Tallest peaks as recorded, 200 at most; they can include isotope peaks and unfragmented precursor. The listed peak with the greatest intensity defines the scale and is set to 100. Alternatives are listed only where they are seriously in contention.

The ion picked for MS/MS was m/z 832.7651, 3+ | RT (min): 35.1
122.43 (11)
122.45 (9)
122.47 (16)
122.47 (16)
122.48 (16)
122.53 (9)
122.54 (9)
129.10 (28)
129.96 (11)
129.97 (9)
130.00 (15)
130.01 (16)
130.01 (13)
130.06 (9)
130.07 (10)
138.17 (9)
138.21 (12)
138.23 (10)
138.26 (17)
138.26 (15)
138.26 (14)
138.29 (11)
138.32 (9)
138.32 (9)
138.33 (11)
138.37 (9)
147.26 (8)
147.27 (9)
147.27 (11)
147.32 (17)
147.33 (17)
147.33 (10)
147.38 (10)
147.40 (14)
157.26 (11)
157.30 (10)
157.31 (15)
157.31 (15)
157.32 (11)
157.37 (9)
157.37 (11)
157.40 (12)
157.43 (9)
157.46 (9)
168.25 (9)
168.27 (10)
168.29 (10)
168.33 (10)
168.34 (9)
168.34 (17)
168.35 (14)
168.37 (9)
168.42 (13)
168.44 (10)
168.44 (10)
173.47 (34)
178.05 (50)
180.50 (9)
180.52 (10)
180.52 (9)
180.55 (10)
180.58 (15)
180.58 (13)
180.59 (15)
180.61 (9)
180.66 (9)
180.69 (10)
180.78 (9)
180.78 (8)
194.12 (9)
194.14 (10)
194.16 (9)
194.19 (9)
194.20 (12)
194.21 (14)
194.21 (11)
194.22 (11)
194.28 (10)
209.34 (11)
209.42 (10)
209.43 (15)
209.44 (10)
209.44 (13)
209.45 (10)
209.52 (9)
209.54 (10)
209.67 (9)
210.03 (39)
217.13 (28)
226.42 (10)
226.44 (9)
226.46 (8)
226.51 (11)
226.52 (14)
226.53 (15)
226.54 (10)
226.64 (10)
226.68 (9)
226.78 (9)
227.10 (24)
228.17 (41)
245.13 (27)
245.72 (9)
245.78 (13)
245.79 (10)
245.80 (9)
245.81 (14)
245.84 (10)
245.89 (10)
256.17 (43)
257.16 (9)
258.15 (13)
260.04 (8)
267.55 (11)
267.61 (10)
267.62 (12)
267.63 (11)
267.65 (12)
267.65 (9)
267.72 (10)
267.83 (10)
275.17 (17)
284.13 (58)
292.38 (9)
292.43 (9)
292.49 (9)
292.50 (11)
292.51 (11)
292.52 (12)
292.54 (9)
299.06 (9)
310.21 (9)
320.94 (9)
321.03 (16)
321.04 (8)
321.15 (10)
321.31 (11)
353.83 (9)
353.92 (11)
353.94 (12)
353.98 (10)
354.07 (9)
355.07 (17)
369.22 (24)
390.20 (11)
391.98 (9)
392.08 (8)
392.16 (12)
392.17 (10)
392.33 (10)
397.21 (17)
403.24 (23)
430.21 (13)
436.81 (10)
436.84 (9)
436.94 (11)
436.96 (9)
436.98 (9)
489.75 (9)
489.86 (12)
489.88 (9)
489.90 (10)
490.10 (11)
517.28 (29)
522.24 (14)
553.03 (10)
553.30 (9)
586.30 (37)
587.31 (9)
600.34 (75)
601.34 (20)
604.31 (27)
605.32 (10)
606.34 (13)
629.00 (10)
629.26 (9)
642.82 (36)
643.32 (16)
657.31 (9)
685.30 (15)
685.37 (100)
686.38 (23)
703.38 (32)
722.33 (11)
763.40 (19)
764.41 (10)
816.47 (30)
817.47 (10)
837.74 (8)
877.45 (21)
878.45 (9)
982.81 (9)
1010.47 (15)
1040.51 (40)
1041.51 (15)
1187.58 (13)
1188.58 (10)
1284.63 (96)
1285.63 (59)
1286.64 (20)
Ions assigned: 129.10: a1 | 228.17: a2 | 256.17: b2 | 257.16: y2-H2O | 258.15: y2-NH3 | 275.17: y2 | 284.13: int. PEG | 310.21: int. VLP | 390.20: y3 | 397.21: int. LPEG | 403.24: b3 | 517.28: b4 | 522.24: int. PFYN | 586.30: b5-H2O | 587.31: b5-H2O isotope | 600.34: y5 | 601.34: y5 isotope | 604.31: b5 | 605.32: b5 isotope | 642.82: y10++ | 643.32: y10++ isotope | 685.30: int. PFYNY | 685.37: b6-H2O | 686.38: b6-H2O isotope | 703.38: b6 | 763.40: y6 | 764.41: y6 isotope | 816.47: b7 | 817.47: b7 isotope | 877.45: y7 | 878.45: y7 isotope | 1040.51: y8 | 1041.51: y8 isotope | 1187.58: y9 | 1188.58: y9 isotope | 1284.63: y10 | 1285.63: y10 isotope | 1286.64: y10 2nd isotope
Possible sequences: {"[+57.0215]-VVFNSVLPEGIPFYNYPLDQK": "75%", "another sequence or form": "25%"}
Measured neutral mass: 2495.273 Da

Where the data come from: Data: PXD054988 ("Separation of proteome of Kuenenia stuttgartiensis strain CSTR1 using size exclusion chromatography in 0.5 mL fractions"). This one is from Candidatus Kuenenia stuttgartensis. Experimental condition: run type: fraction series; strain: CSTR1; material: cell extract; extract: size exclusion fraction F4 (0.5 mL); fraction: F4. Digestion was done with trypsin. Setup: Orbitrap Fusion, HCD.